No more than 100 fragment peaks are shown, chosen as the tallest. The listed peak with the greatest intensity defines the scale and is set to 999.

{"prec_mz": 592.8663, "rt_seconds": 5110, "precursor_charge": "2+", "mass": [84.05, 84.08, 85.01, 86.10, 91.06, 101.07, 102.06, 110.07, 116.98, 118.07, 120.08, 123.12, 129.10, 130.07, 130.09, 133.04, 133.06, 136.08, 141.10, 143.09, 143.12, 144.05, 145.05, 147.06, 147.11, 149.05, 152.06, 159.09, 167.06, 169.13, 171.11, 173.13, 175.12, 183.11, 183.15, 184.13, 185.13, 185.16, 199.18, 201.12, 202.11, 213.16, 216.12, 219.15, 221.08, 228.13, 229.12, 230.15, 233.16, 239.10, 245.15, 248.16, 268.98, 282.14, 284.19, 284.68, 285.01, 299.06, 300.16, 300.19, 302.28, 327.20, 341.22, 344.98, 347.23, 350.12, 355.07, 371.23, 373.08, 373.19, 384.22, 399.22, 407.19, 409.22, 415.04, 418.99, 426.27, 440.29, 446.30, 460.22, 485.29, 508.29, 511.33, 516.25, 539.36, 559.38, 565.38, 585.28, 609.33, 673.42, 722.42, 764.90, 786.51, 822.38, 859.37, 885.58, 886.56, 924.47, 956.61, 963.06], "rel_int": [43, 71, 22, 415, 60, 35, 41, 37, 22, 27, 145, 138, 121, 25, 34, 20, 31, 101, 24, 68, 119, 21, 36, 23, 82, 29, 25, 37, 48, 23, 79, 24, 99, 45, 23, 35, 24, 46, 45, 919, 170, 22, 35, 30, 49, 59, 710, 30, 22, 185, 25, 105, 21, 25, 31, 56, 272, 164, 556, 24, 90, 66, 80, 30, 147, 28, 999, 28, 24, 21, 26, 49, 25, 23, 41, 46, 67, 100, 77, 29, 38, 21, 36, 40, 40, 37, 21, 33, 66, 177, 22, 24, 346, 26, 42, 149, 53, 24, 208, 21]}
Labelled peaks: y1 +K 147.11, y2 +T 248.16, y3 +V 347.23, y4 +V 446.30, y5 +L 559.38, y6 +N 673.42, y7 +L 786.51, y8 +V 885.58, y9 +A 956.61, b2 +DL 229.12, b3 +A 300.16, b4 +V 399.22, y1-H2O 129.10, y1-NH3 130.09, y2-H2O 230.15, b3-H2O 282.14, b6-NH3 609.33, a2 201.12, a4 371.23, int AV-CO 143.12, int AV 171.11, int LA 185.13, int VL-CO 185.16, int VL 213.16, int LN 228.13, int VVT 300.19, int VLN 327.20, int LNL 341.22, int NLVV 426.27, int VLNL 440.29, immonium K-NH3 84.08, immonium L/I 86.10
Suggested sequence: DLAVLNLVVTK - secure, 99%
Modified residues: none; Chemical formula: C54H97N13O16; Calculated monoisotopic mass: 1183.7176 Da; Bond coverage: 9 of 10; Taxon: Ectocarpus siliculosus; Observed mass: 1183.718 Da; Order taken from the database: D1-L2

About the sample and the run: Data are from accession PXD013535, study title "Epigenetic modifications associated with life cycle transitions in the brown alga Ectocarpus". The sample originates from Ectocarpus siliculosus. The sample: strain: Ec32; material: histones from isolated nuclei; extract: acid-extracted histones, SDS-PAGE gel band, protease digest. Proteins were subjected to digestion with trypsin. Acquisition: HCD on Q Exactive HF-X.